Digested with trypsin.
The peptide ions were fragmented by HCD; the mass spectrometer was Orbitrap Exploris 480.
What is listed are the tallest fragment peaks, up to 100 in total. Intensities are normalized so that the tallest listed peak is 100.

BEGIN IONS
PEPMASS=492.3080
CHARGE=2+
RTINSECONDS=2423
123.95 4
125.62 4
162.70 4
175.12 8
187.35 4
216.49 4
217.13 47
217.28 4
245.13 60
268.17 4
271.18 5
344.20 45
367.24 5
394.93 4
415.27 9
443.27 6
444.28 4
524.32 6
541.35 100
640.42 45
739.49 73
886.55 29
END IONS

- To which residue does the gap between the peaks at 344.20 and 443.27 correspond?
  Here the gap is 99.07, a match for valine (V) with its residue mass of 99.07.

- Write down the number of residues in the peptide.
  9 residues.

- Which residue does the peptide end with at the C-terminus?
  The residue is arginine (R).

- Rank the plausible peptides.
  PFVVPVAVR, near certain, 99%

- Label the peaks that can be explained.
  y5	541.35
y7	739.49
b2	245.13
a2	217.13
y6	640.42
b3	344.20
y8	886.55
a4	415.27
y1	175.12
y5-NH3	524.32
b4	443.27
internal VPVA	367.24
y5 2+	271.18
internal PVA	268.17

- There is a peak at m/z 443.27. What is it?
  The m/z 443.27 peak is b4, meaning the first 4 residues (PFVV), charge 1+.

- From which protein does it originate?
  ABC transporter substrate-binding protein (C3Y92_10905, A0A4P6HKE9, Solidesulfovibrio carbinolicus), residues 130 to 138.

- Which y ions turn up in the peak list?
  y1, y5, y6, y7 and y8.

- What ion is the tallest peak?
  m/z 541.35 = y5; the last 5 residues (PVAVR), charge 1+.